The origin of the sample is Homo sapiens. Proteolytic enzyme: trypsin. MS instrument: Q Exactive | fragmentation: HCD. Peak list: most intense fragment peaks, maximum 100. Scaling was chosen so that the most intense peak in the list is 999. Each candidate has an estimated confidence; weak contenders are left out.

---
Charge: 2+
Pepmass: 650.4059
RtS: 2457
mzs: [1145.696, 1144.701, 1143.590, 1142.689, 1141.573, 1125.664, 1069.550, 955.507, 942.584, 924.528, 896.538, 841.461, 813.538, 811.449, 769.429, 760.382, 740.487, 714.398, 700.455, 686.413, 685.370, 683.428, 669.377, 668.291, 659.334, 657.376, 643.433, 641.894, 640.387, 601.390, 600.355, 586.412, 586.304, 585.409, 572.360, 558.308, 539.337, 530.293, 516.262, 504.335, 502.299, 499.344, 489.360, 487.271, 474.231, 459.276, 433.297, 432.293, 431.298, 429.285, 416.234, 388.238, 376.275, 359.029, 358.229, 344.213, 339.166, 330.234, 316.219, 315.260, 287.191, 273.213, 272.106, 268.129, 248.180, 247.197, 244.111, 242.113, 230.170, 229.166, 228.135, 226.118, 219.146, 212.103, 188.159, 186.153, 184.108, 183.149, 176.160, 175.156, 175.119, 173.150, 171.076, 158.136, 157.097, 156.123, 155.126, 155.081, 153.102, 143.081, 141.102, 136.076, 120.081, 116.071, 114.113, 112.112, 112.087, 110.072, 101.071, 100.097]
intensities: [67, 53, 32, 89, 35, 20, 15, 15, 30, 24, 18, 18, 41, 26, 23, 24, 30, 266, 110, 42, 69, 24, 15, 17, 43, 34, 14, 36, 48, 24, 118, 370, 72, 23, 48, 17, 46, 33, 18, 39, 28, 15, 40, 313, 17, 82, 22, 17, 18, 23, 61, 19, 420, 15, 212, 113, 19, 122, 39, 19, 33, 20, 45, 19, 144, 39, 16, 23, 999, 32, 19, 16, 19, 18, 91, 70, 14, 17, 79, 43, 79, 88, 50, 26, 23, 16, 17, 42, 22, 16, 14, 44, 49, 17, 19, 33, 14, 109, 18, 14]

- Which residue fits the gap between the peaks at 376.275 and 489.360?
  That is a gap of 113.085, so it matches leucine or isoleucine (L/I) (residue mass 113.084).

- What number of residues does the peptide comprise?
  7 residues.

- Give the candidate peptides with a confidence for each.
    [TMT6plex]-QELNPLK[TMT6plex]	98%

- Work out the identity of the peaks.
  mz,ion
101.071,immonium Q
230.170,cleaved tag
330.234,a1
358.229,b1
376.275,y1
459.276,a2
487.271,b2
489.360,y2
572.360,a3
586.412,y3
600.355,b3
641.894,precursor-17^2
683.428,y4-17
700.455,y4
714.398,b4
811.449,b5
813.538,y5
896.538,a6
924.528,b6
942.584,y6

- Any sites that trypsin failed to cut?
  The peptide contains none.

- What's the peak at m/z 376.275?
  m/z 376.275: y1, the last residue (K), charge 1+.